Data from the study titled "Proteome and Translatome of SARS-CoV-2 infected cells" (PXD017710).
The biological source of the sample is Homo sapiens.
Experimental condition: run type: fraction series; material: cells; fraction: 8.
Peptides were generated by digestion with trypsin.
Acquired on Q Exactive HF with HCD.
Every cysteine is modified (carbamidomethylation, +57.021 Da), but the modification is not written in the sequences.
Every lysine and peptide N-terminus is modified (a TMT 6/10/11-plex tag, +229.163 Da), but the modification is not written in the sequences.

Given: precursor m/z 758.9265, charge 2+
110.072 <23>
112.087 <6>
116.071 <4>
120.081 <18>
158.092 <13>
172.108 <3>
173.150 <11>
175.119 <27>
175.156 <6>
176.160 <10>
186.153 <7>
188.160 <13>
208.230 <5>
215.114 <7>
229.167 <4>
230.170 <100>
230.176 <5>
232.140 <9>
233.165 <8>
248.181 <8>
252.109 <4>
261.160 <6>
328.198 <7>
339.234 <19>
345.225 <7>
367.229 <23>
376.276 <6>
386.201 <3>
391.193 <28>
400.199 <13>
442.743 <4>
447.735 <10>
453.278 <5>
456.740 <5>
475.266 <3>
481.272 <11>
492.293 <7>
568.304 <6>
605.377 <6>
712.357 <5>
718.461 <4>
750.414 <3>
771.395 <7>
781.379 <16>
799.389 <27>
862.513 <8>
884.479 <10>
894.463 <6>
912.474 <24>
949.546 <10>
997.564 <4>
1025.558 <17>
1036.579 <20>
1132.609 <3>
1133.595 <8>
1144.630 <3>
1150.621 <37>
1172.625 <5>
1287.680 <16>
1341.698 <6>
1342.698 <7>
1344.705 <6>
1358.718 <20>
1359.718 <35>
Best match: HNSSGSILFLGR 99%
Modified residues: only the fixed ones; Molecular formula: C64[13C]4H110N19[15N]O19; Calculated mass: 1515.8361 Da; Mass error: +1.6 ppm; Bond coverage: 11 of 11; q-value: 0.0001; Protein: Leukocyte elastase inhibitor (SERPINB1, P30740); Location: 364-375; Taxon: Homo sapiens; Neutral mass: 1515.838 Da; Residues whose order the peaks leave open: none
Peak identities: 110.072 (imm(H)), 112.087 (imm(R-NH3)), 120.081 (imm(F)), 158.092 (y1-NH3), 175.119 (y1), 215.114 (y2-NH3), 230.170 (intact tag), 232.140 (y2), 233.165 (LF-CO internal), 261.160 (LF internal), 328.198 (y3-NH3), 339.234 (a1), 345.225 (y3), 367.229 (b1), 391.193 (b6-H2O^2), 400.199 (b6^2), 447.735 (b7-H2O^2), 453.278 (a2), 456.740 (b7^2), 475.266 (y4-NH3), 481.272 (b2), 492.293 (y4), 568.304 (b3), 605.377 (y5), 712.357 (b5), 718.461 (y6), 750.414 (prec-NH3^2), 771.395 (a6), 781.379 (b6-H2O), 799.389 (b6), 862.513 (y8), 884.479 (a7), 894.463 (b7-H2O), 912.474 (b7), 949.546 (y9), 997.564 (a8), 1025.558 (b8), 1036.579 (y10), 1132.609 (y11-H2O), 1133.595 (y11-NH3), 1144.630 (a9), 1150.621 (y11), 1172.625 (b9)